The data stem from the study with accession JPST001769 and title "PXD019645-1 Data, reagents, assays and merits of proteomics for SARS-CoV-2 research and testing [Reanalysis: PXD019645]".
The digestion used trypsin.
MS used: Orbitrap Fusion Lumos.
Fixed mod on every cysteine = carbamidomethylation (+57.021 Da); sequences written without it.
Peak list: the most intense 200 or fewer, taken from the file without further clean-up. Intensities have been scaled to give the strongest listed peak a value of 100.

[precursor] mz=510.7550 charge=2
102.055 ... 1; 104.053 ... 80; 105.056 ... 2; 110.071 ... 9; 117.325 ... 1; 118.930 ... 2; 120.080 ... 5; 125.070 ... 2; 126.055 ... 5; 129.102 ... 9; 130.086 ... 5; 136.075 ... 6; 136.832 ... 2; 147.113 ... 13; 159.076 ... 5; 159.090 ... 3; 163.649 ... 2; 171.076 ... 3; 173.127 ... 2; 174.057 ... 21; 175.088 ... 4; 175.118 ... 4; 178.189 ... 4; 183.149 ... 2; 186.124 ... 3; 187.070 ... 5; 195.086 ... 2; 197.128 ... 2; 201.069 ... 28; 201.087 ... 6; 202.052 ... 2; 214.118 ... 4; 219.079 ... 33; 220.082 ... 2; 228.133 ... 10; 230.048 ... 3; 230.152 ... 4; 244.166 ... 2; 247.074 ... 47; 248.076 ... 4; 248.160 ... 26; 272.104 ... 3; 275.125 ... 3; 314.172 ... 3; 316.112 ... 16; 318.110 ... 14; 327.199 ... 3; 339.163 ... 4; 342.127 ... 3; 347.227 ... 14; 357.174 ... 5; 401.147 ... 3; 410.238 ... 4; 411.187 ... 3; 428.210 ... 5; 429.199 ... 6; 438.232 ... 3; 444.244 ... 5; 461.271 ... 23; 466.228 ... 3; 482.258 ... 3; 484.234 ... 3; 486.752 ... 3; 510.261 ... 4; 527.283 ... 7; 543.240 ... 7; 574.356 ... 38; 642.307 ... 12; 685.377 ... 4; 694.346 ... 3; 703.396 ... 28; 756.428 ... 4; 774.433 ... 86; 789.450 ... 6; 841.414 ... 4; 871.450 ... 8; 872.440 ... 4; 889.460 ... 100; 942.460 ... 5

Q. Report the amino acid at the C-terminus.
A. Lysine [K].

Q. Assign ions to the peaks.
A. 102.055 Imm-E | 104.053 Imm-M | 105.056 Imm-M isotope | 129.102 y1-H2O | 130.086 y1-NH3 | 147.113 y1 | 159.076 internal DA-CO | 186.124 internal NV-CO | 187.070 internal DA | 201.087 internal AE | 214.118 internal NV | 219.079 a2 | 220.082 a2 isotope | 228.133 internal LN | 230.152 y2-H2O | 247.074 b2 | 248.076 b2 isotope | 248.160 y2 | 314.172 internal AEL | 316.112 internal DAE | 318.110 b3 | 327.199 internal LNV | 339.163 internal ELN-H2O | 347.227 y3 | 357.174 internal ELN | 428.210 internal AELN | 429.199 internal DAEL | 444.244 y4-NH3 | 461.271 y4 | 574.356 y5 | 703.396 y6 | 756.428 y7-H2O | 774.433 y7 | 871.450 y8-H2O | 872.440 y8-NH3 | 889.460 y8

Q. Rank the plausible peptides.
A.
- MDAELNVTK, secure, 99%